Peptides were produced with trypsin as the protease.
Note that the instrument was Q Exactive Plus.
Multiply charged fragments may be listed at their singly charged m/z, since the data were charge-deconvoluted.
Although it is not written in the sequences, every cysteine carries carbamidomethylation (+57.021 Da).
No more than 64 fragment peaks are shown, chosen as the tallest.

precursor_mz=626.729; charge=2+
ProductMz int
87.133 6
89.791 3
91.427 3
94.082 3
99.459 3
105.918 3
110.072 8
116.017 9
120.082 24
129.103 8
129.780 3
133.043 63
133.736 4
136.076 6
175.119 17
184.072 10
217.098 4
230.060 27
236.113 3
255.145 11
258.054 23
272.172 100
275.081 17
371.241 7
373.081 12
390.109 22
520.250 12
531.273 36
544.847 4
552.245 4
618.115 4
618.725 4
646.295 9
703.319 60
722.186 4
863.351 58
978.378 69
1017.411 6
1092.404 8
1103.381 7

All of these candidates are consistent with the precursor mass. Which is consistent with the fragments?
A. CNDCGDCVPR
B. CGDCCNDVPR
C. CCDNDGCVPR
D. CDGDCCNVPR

CNDCGDCVPR (A).

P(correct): 0.99
Peaks accounted for: 133.043 -> a1, 175.119 -> y1, 255.145 -> y2-NH3, 258.054 -> b2-NH3, 272.172 -> y2, 275.081 -> b2, 371.241 -> y3, 373.081 -> b3-NH3, 390.109 -> b3, 531.273 -> y4, 646.295 -> y5, 703.319 -> y6, 722.186 -> b6, 863.351 -> y7, 978.378 -> y8